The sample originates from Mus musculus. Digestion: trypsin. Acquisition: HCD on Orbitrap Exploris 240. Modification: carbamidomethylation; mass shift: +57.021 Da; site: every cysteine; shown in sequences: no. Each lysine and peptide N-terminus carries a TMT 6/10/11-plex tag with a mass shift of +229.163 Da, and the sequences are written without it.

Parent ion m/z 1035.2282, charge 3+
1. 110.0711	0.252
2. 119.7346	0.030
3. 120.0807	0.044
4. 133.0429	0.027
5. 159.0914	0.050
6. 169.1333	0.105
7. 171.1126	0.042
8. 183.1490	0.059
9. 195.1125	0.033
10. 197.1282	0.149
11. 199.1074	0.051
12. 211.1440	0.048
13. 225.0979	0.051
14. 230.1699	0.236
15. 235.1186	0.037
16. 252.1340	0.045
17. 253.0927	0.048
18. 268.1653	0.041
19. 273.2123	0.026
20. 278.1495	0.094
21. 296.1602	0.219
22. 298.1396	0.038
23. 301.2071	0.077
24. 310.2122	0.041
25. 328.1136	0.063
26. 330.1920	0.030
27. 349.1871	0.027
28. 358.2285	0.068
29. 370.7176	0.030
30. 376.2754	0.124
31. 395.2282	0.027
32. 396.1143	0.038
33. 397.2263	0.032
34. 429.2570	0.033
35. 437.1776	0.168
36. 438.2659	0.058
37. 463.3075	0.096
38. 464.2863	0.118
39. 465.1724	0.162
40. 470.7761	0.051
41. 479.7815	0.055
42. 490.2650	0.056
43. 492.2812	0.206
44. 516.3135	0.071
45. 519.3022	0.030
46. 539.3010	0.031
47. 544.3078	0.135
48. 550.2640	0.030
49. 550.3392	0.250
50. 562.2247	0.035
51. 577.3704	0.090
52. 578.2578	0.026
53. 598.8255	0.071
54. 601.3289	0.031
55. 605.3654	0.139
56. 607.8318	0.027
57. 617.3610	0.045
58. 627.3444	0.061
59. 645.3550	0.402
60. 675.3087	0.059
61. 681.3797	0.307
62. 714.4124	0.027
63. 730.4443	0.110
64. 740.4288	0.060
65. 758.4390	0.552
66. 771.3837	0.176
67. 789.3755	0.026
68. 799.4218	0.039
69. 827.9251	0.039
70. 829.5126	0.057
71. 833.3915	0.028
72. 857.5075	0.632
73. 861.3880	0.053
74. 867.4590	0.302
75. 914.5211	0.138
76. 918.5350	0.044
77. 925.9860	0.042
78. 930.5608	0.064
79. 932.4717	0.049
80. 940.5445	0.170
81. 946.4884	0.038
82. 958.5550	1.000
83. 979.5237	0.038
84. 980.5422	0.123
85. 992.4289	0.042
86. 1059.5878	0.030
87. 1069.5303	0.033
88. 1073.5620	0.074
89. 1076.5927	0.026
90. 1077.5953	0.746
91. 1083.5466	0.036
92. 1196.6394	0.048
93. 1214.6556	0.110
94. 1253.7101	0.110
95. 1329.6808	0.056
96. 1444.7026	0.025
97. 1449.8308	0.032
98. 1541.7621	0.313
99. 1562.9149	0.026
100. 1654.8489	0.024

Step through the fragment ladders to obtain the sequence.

For the precursor at m/z 1035.2282 in charge state 3+, the neutral mass is 3102.663 Da.

y ladder (C-terminus first), start = water + proton (19.018):
y1 376.2754: +357.2576 = K(+229.16)
y2 463.3075: +87.0321 = S
y3 550.3392: +87.0317 = S
y4 681.3797: +131.0405 = M
y5 867.4590: +186.0793 = W
y6 980.5422: +113.0832 = L/I
y7 1077.5953: +97.0531 = P
y8 1214.6556: +137.0603 = H
y9 1329.6808: +115.0252 = D
y10 1444.7026: +115.0218 = D
y11 1541.7621: +97.0595 = P
y12 1654.8489: +113.0868 = L/I
Intact peptide (MH+) less the final y ion: 1448.82 = a stretch that the mass alone does not identify

With a proton (1.007) as the starting point, the b ladder from the N-terminus reads:
b1 301.2071: +300.1998 = A with the terminal +229.16
b2 358.2285: +57.0214 = G
b3 544.3078: +186.0793 = W
b4 645.3550: +101.0472 = T
b5 758.4390: +113.0840 = L/I
b6 857.5075: +99.0685 = V
b7 958.5550: +101.0475 = T
b? 1253.7101: +295.1551 = a stretch that the mass alone does not identify
b? 1449.8308: +196.1207 = a gap, perhaps P + V
b? 1562.9149: +113.0841 = L/I

What the steps support is AGWTLVT(295.1551 Da)(196.1207 Da)LPDDHPLWMSSK; they leave the rest open. Each L may be isoleucine.

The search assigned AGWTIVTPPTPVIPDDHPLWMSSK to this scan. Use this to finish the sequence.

The gap of 295.1551 is PPT, calculated 295.153.
The gap of 196.1207 is PV, calculated 196.121.
The peptide's calculated mass is 3102.662 Da.

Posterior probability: 0.99
Identified fragments: 958.56: b7 | 1077.60: y7 | 857.51: b6 | 758.44: b5 | 645.36: b4 | 1541.76: y11 | 681.38: y4 | 867.46: y5 | 110.07: immonium H | 550.34: y3 | 230.17: tag ion | 296.16: internal-TPP | 492.28: internal-PPTPV | 771.38: y11++ | 940.54: b7-H2O | 465.17: internal-PDDH | 197.13: internal-PV | 605.37: internal-PPTPVI | 544.31: b3 | 376.28: y1 | 980.54: y6 | 730.44: a5 | 1214.66: y8 | 1253.71: b10 | 169.13: internal-PV-CO | 463.31: y2 | 278.15: internal-TPP-H2O | 301.21: b1 | 1073.56: y17++ | 516.31: a3 | 598.83: y8-H2O++ | 358.23: b2 | 930.56: a7 | 328.11: internal-PDD | 627.34: b4-H2O | 740.43: b5-H2O | 675.31: internal-PDDHPL | 183.15: internal-IP-CO | 829.51: a6 | 1329.68: y9 | 225.10: internal-DH-CO | 199.11: internal-TP | 159.09: immonium W | 211.14: internal-IP | 1196.64: y8-H2O | 253.09: internal-DH | 617.36: a4 | 925.99: y14++ | 171.11: internal-TP-CO | 310.21: internal-PVI | 827.93: y12++ | 235.12: internal-HP | 562.22: internal-PDDHP | 195.11: internal-PP | 1449.83: b12 | 397.23: internal-PLW | 539.30: y7++ | 1059.59: y7-H2O | 395.23: internal-VTPP | 607.83: y8++ | 1562.91: b13 | 273.21: a1 | 1444.70: y10 | 1654.85: y12